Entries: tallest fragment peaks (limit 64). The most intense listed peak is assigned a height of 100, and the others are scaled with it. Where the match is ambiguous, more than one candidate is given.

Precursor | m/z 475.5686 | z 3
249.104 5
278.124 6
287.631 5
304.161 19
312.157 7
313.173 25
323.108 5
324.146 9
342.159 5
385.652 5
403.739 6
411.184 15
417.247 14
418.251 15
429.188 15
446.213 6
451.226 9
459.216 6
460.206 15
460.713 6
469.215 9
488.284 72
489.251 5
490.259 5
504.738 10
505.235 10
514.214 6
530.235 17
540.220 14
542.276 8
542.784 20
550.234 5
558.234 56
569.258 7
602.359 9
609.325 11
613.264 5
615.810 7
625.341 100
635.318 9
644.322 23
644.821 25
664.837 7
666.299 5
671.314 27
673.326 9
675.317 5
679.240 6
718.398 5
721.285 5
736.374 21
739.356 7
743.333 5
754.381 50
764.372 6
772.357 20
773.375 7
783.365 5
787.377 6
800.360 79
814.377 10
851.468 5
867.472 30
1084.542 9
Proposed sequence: HGYAELEHALER
Confidence in the match: confident
Other contenders: nothing close
Mods: none
Calculated mass: 1423.6844 Da
Stretches of unproven order: Y3-A4, E11-R12
Peak labels: [(304.16, "y(2)"), (313.17, "y(5)(2+)"), (411.18, "b(4)-H2O"), (417.25, "y(3)"), (429.19, "b(4)"), (460.21, "b(8)-H2O(2+)"), (469.22, "b(8)(2+)"), (488.28, "y(4)"), (504.74, "b(9)(2+)"), (505.24, "b(9)(2+) isotope"), (530.24, "a(5)"), (540.22, "b(5)-H2O"), (558.23, "b(5)"), (615.81, "y(10)(2+)"), (625.34, "y(5)"), (635.32, "y(11)-H2O(2+)"), (644.32, "y(11)(2+)"), (644.82, "y(11)(2+) isotope"), (671.31, "b(6)"), (736.37, "y(6)-H2O"), (754.38, "y(6)"), (800.36, "b(7)"), (867.47, "y(7)")]

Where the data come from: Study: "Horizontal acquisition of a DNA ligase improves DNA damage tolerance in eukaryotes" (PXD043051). The sample comes from Adineta vaga. Sample details: material: whole animal soluble protein extract. enzyme=trypsin. Mass spectrometer used: timsTOF Pro.